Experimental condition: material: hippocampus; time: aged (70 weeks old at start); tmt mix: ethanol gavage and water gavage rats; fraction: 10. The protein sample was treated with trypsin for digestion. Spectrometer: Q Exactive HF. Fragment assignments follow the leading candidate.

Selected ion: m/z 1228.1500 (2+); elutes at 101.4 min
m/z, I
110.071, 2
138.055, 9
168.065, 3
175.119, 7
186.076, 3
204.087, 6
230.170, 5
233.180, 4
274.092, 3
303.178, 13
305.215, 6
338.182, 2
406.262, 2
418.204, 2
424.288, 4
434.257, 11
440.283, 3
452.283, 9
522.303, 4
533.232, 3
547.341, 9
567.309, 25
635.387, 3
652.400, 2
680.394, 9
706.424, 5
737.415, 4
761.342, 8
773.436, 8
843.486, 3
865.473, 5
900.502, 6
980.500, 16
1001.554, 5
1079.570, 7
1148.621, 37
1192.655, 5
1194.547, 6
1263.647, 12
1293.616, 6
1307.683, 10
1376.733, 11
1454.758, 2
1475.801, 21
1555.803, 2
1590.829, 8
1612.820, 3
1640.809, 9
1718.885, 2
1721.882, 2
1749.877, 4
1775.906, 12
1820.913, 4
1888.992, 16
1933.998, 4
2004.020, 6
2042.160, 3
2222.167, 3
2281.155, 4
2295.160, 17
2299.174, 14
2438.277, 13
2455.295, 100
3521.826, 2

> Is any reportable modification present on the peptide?
Reportable modification: yes; a TMTpro tag on the N-terminus.

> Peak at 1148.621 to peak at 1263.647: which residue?
A residue mass of 115.027, that of aspartate (D), matches the observed gap of 115.026.

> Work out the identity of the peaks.
y1 +R = 175.119 | y2 +Y = 338.182 | y4 +AL = 522.303 | y5 +L = 635.387 | y6 +A = 706.424 | y7 +H = 843.486 | y8 +G = 900.502 | y9 +T = 1001.554 | y10 +F = 1148.621 | y11 +D = 1263.647 | y12 +I = 1376.733 | y13 +V = 1475.801 | y14 +D = 1590.829 | y15 +Q = 1718.885 | y16 +G = 1775.906 | y17 +L = 1888.992 | y18 +D = 2004.020 | b1 +(+304.21)-F = 452.283 | b2 +D = 567.309 | b3 +L = 680.394 | b4 +G = 737.415 | b5 +Q = 865.473 | b6 +D = 980.500 | b7 +V = 1079.570 | b8 +I = 1192.655 | b9 +D = 1307.683 | b10 +F = 1454.758 | b11 +T = 1555.803 | b12 +G = 1612.820 | b13 +H = 1749.877 | b14 +A = 1820.913 | b15 +L = 1933.998 | a1 = 424.288 | a3 = 652.400 | a13 = 1721.882 | parent = 2455.295 | immonium H = 110.071 | cleaved tag = 305.215

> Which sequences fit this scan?
(+304.21)-FDLGQDVIDFTGHALALYR
Assignment confidence: 0.99

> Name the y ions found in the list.
y1, y2, y4, y5, y6, y7, y8, y9, y10, y11, y12, y13, y14, y15, y16, y17 and y18.

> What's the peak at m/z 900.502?
For m/z 900.502, the assignment is y8: the last 8 residues (GHALALYR), charge 1+.